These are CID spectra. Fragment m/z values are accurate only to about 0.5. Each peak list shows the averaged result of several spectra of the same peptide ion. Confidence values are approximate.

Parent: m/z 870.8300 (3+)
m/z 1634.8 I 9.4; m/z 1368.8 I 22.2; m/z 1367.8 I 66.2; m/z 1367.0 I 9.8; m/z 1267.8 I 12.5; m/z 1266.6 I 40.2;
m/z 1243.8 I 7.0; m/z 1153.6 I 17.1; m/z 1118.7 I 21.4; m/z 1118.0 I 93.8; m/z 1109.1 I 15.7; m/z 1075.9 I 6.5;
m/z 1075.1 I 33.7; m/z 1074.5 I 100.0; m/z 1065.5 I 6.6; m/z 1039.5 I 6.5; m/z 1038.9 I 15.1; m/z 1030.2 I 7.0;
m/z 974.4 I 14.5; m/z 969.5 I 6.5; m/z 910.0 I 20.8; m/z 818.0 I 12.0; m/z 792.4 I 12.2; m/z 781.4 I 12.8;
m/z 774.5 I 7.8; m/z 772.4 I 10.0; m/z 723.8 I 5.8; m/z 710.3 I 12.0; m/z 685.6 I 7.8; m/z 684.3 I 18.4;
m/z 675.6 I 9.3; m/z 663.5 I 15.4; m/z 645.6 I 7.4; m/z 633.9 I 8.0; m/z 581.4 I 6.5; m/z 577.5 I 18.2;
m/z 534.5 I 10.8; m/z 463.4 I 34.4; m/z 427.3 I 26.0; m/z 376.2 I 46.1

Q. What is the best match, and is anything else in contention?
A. [TMT6plex]-ELVNSPANVLTPAVLAEEASK[TMT6plex] - 0.99

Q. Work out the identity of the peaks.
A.
- y1, 376.2
- y2, 463.4
- y3, 534.5
- y4, 663.5
- y5, 792.4
- y10, 1243.8
- b4, 685.6
- b5, 772.4
- b9, 1153.6
- b9++, 577.5
- b10, 1266.6
- b10++, 633.9
- b11, 1367.8
- b11++, 684.3
- b14, 1634.8
- b14++, 818.0
- b16++, 910.0
- b17++, 974.4
- b18++, 1038.9
- b19++, 1074.5
- b20++, 1118.0
- y4-H2O, 645.6
- y5-H2O, 774.5
- b11-H2O++, 675.6
- b12-H2O++, 723.8
- b18-H2O++, 1030.2
- b19-H2O++, 1065.5
- b20-H2O++, 1109.1
- b10 iso1, 1267.8
- b11 iso1, 1368.8

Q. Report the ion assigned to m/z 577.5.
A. m/z 577.5 represents b9++, namely the first 9 residues (ELVNSPANV), charge 2+.

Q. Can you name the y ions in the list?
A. y1, y2, y3, y4, y5 and y10.

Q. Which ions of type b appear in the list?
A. b4, b5, b9, b10, b11, b14, b16, b17, b18, b19 and b20.